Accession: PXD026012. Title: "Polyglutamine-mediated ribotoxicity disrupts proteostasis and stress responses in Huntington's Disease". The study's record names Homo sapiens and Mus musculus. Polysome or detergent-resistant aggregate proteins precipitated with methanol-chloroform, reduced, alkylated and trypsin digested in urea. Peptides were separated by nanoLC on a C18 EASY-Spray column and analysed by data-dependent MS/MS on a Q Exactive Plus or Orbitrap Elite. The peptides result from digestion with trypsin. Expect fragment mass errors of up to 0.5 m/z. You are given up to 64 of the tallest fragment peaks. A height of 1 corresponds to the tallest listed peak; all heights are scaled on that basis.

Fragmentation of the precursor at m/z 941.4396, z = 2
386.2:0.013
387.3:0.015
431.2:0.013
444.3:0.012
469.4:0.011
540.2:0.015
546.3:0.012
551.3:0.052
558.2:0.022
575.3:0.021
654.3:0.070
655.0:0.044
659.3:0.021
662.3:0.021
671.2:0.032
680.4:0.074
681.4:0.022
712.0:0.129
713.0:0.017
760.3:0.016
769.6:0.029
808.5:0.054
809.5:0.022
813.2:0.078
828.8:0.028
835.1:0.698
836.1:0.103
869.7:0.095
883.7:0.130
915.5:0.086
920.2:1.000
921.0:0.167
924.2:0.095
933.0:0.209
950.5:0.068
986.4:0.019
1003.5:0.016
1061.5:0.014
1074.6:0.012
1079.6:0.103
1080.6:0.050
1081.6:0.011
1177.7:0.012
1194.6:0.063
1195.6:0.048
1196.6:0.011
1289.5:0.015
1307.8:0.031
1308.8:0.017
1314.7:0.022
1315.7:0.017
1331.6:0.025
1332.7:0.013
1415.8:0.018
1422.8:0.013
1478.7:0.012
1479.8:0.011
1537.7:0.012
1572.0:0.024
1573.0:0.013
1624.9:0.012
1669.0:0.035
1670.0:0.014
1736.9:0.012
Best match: [Carbamyl]-TLSDDLDEAAKEFQEK
Certainty: highly likely, 85%
Mods: carbamylation on the N-terminus
Molecular formula: C79H124N20O33
Calculated monoisotopic mass: 1880.8640 Da
Mass error: +0.4 ppm
Share of listed intensity explained: 28%
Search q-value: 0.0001
Measured neutral mass: 1880.865 Da
Stretches of unproven order: Q14-K16
Labelled peaks: 551.3 -> y4; 680.4 -> y5; 808.5 -> y6; 950.5 -> y8; 1079.6 -> y9; 1194.6 -> y10; 1307.8 -> y11; 654.3 -> y11^2; 712.0 -> y12^2; 769.6 -> y13^2; 813.2 -> y14^2; 869.7 -> y15^2; 575.3 -> b5; 1003.5 -> b9; 1074.6 -> b10; 1331.6 -> b12; 1478.7 -> b13; 662.3 -> y5-H2O; 1314.7 -> b12-NH3; 681.4 -> y5 isotope; 809.5 -> y6 isotope; 1080.6 -> y9 isotope; 1195.6 -> y10 isotope; 1308.8 -> y11 isotope; 1315.7 -> b12-NH3 isotope; 1332.7 -> b12 isotope; 1479.8 -> b13 isotope